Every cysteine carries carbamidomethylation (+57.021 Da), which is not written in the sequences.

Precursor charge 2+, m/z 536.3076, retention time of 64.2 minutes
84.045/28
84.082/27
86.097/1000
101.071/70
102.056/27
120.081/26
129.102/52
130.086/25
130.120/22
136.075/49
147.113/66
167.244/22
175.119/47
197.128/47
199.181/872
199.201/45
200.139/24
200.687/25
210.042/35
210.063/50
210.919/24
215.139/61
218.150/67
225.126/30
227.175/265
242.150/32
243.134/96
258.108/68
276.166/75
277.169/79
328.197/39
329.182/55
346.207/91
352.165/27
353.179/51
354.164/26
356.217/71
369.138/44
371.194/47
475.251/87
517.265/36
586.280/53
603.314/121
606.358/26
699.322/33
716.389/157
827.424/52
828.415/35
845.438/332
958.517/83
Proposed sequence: LLELQEQAK, probability 99%
Modified residues: none
Formula: C47H82N12O16
Theoretical neutral mass: 1070.5972 Da
Precursor mass error: +3.2 ppm
Backbone bonds with an ion: 8 of 8
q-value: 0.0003
Source protein: Staphylococcal nuclease domain-containing protein 1 (tsn-1, Q19328)
Observed mass: 1070.601 Da
Residues whose order the peaks leave open: none
Peak annotations:
y1: 147.113
y2: 218.150
y3: 346.207
y4: 475.251
y5: 603.314
y6: 716.389
y7: 845.438
y8: 958.517
b2: 227.175
b3: 356.217
y1-H2O: 129.102
y1-NH3: 130.086
y2-H2O: 200.139
y3-H2O: 328.197
y3-NH3: 329.182
y5-NH3: 586.280
y7-H2O: 827.424
y7-NH3: 828.415
a2: 199.181
int(LE-CO): 215.139
int(LE-H2O): 225.126
int(LQ): 242.150
int(LE): 243.134
int(QE): 258.108
int(ELQ): 371.194
immonium E-H2O: 84.045
immonium K-NH3: 84.082
immonium L/I: 86.097
immonium Q: 101.071
immonium E: 102.056

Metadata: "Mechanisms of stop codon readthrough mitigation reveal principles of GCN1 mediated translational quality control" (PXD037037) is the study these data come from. Species in the dataset: Caenorhabditis elegans and Homo sapiens. The peptides come from proteins digested with trypsin. For these measurements the instrument was Q Exactive HF and fragmentation was done by HCD.